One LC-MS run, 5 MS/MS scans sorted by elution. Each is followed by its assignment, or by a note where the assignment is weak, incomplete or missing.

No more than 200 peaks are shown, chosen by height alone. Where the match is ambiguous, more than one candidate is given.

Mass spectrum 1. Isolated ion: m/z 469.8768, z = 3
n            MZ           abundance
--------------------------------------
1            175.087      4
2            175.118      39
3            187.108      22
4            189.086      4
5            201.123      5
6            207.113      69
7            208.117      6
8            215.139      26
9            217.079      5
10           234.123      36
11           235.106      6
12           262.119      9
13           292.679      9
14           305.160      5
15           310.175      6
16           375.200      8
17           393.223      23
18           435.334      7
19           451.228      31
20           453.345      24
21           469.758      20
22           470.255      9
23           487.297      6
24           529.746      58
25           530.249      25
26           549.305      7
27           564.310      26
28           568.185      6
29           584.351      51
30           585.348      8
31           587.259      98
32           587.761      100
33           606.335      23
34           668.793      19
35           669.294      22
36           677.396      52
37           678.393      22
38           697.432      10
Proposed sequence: AYDVESDGGVAFR with a sodium ion in place of a proton (+21.982 Da) (unlocalised) - 90%
Observed mass: 1406.609 Da
Identified fragments: 175.118 is y1 | 207.113 is a2 | 208.117 is a2+i | 235.106 is b2 | 305.160 is y2-17 | 375.200 is int. GVAF | 393.223 is y3 | 529.746 is y10^2 | 530.249 is y10^2+i | 587.259 is y11^2 | 587.761 is y11^2+i | 606.335 is y6 | 668.793 is y12^2 | 669.294 is y12^2+i

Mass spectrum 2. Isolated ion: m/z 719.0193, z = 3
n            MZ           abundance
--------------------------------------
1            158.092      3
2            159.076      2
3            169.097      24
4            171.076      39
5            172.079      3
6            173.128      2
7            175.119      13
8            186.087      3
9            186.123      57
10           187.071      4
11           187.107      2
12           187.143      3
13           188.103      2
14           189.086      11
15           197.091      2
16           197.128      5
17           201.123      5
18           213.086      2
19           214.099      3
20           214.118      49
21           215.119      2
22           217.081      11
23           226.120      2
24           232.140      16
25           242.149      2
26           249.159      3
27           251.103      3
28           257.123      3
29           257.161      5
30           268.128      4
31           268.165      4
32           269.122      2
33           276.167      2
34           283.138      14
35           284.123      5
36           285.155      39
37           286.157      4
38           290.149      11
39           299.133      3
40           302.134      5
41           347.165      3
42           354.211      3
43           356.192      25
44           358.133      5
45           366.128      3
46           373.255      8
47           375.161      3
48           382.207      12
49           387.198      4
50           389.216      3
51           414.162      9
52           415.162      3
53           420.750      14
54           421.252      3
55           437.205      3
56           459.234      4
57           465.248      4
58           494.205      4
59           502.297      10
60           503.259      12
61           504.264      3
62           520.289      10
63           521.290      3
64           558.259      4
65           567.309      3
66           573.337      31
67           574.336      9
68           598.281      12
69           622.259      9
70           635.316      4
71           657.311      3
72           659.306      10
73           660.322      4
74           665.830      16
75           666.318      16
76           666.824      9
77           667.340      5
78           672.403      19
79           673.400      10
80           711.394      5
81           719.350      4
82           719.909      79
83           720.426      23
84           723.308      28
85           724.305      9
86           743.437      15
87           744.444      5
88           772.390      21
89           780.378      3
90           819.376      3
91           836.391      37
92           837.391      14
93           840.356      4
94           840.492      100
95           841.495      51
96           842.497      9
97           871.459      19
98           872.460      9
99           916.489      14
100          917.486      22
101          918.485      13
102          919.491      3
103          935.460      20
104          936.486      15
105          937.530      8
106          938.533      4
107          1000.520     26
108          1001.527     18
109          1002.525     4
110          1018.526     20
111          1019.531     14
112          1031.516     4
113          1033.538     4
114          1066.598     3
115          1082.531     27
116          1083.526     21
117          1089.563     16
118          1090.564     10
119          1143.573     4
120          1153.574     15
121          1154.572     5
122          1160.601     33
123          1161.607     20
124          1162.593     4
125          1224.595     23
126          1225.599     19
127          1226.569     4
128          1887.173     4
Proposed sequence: DTPANVTVDANGC[Carbamidomethyl]PAVAEVVR - 99%
Molecular formula: C89H147N27O33S | Theoretical neutral mass: 2154.0375 Da | Observed mass: 2154.036 Da
Identified fragments: 158.092 is y1-17 | 175.119 is y1 | 189.086 is a2 | 217.081 is b2 | 242.149 is int. AVA | 257.161 is y2-17 | 268.165 is int. PAV | 283.138 is int. PAN | 285.155 is int. ANV | 286.157 is int. ANV+i | 358.133 is int. DANG | 373.255 is y3 | 382.207 is int. PANV | 420.750 is y8^2 | 421.252 is y8^2+i | 502.297 is y4 | 567.309 is int. PAVAEV | 573.337 is y5 | 574.336 is y5+i | 598.281 is b6 | 672.403 is y6 | 673.400 is y6+i | 743.437 is y7 | 744.444 is y7+i | 840.492 is y8 | 841.495 is y8+i | 842.497 is y8+2i | 1000.520 is y9 | 1001.527 is y9+i | 1002.525 is y9+2i | 1153.574 is y11-18 | 1154.572 is y11-18+i

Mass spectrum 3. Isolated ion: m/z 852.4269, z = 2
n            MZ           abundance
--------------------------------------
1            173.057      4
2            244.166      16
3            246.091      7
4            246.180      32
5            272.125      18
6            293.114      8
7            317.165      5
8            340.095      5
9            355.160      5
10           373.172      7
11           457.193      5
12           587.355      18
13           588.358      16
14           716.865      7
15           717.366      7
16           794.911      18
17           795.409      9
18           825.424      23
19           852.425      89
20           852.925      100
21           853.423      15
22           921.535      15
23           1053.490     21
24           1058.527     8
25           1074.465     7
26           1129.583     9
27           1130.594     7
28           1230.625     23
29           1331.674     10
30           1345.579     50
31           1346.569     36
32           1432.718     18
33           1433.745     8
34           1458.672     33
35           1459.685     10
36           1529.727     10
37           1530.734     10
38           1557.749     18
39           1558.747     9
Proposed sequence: DGVTTTASGLQYEIVK + a sodium ion in place of a proton (+21.982 Da) (site open) - 90%
Observed mass: 1702.839 Da
Identified fragments: 173.057 is b2 | 246.180 is y2 | 272.125 is b3 | 355.160 is b4-18 | 373.172 is b4 | 716.865 is y13^2 | 717.366 is y13^2+i | 794.911 is y15^2 | 795.409 is y15^2+i | 852.425 is p^2 | 852.925 is p^2+i | 853.423 is p^2+2i | 1058.527 is y9 | 1129.583 is y10 | 1130.594 is y10+i | 1230.625 is y11 | 1331.674 is y12 | 1345.579 is b13 | 1432.718 is y13 | 1458.672 is b14 | 1459.685 is b14+i | 1557.749 is b15 | 1558.747 is b15+i

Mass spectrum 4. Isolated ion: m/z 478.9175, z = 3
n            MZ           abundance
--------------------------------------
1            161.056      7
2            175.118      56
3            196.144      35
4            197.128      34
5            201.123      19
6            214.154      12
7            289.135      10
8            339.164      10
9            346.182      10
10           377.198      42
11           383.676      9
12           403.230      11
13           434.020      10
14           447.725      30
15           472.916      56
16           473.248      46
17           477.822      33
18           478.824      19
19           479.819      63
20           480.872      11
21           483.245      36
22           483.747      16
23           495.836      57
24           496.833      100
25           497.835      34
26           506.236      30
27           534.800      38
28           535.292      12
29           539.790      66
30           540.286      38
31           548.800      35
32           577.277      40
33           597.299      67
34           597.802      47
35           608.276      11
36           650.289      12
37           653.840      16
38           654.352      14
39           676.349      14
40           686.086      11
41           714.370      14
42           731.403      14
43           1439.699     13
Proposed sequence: none found
Observed mass: 1433.731 Da

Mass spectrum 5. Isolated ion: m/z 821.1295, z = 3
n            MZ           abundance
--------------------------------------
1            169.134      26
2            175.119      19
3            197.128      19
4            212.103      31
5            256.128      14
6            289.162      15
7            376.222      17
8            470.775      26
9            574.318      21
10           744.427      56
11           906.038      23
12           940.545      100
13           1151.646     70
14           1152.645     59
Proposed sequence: PASLPVSVLGLEFPNPVGLAAGLDK - 60%
Observed mass: 2460.367 Da
Identified fragments: 169.134 is int. PV-28 | 197.128 is int. PV | 212.103 is int. PN | 256.128 is b3 | 470.775 is y10^2 | 574.318 is y6 | 744.427 is y8 | 940.545 is y10 | 1151.646 is y12 | 1152.645 is y12+i

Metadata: Source organism: Pseudomonas aeruginosa PAO1. The sample: material: cells; medium: M9 minimal medium; time: 16 h (mid-log phase). Digestion was done with trypsin. Instrument | Q Exactive.